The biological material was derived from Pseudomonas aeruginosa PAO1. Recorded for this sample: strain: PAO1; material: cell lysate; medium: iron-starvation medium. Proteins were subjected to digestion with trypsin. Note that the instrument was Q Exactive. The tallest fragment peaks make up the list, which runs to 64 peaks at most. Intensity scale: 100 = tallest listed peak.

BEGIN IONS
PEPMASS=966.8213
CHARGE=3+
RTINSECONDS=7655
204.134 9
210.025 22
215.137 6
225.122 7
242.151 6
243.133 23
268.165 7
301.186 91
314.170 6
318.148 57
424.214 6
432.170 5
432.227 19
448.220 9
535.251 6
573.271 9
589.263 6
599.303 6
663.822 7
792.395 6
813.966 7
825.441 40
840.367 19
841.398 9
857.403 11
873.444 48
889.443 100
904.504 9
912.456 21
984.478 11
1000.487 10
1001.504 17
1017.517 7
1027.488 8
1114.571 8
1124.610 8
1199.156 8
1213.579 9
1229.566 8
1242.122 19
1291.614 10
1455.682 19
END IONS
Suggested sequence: WMNSGPLAGLGEIELEALQPGSSIM(+15.99)PGK, probability 0.80 or WMNSGPLAGLGEIELEALQP(+15.99)GSSIMPGK, probability 0.05 or anything else, probability 0.15
Source protein: Fumarate hydratase class II 2 (fumC2, Q51404) | Protein's organism: Pseudomonas aeruginosa | Precursor neutral mass: 2897.442 Da
Assigned peaks (best match): 204.13 -> y2, 215.14 -> int EI-CO, 225.12 -> int EI-H2O, 242.15 -> int LQ, 243.13 -> int EI, 268.17 -> int GPL, 301.19 -> y3, 314.17 -> int LEA, 432.17 -> b3, 448.22 -> y4, 589.26 -> int PGSSIM(+15.99), 792.40 -> y8, 825.44 -> y9-CH4SO, 840.37 -> b8-NH3, 857.40 -> b8, 889.44 -> y9, 1000.49 -> y10-NH3, 1017.52 -> y10, 1027.49 -> b10, 1213.58 -> b12, 1455.68 -> b14